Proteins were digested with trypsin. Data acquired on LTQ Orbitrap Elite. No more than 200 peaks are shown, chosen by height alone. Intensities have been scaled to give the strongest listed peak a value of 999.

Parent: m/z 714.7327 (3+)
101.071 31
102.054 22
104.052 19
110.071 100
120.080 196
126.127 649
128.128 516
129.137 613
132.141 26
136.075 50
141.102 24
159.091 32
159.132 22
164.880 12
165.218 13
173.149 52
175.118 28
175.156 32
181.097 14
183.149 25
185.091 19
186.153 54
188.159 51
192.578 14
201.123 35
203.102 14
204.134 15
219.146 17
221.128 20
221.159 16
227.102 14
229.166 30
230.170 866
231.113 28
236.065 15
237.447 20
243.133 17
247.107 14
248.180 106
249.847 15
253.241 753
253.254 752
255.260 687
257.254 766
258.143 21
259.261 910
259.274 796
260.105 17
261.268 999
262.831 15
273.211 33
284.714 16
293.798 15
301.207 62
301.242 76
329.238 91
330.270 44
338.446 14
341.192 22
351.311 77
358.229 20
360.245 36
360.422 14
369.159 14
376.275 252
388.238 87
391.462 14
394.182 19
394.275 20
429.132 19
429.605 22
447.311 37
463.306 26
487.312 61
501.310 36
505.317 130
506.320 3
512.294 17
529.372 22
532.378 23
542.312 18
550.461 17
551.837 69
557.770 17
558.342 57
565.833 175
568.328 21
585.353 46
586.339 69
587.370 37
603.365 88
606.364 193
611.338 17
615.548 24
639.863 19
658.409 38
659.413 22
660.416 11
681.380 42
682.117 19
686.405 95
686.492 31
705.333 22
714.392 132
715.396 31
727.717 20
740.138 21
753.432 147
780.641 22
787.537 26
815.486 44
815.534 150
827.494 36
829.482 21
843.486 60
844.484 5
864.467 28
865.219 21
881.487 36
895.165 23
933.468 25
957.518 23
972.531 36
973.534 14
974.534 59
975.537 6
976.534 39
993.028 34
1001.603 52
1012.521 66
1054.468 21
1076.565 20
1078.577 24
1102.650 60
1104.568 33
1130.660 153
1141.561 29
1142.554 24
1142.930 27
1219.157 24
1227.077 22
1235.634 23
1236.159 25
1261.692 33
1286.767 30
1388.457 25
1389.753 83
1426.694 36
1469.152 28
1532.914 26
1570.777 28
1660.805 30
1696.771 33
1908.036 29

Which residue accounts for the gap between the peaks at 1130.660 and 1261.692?
The difference is 131.032, which corresponds to methionine (M), residue mass 131.040.

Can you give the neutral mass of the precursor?
Computed: 2141.176 Da. Method: (m/z − 1.00728) × 3.

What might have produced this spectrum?
[TMT6plex]-VK[TMT6plex]EWEMQFTEK[TMT6plex]
Posterior probability: 99%

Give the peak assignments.
230.170 tag ion, 126.127 reporter ion, 129.137 reporter ion, 128.128 reporter ion, 376.275 y1, 120.080 imm. F, 606.364 y3, 565.833 b5^2, 1130.660 b5, 815.534 b3, 753.432 y4, 505.317 y2, 329.238 b1, 1389.753 b7, 301.242 a1, 1012.521 y6, 487.312 y2-18, 1001.603 b4, 881.487 y5, 501.310 b4^2, 1261.692 b6, 159.091 imm. W, 686.492 b2, 101.071 imm. Q, 1141.561 y7, 864.467 y5-17, 787.537 a3, 102.054 imm. E, 104.052 imm. M, 506.320 y2 isotope

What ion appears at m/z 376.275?
What appears at m/z 376.275 is y1, namely the last residue (K), charge 1+.

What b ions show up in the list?
b1, b2, b3, b4, b5, b6 and b7.

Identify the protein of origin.
Membrane-associated progesterone receptor component (MGAL_10B000244, A0A8B6CVA6), residues 147 to 157.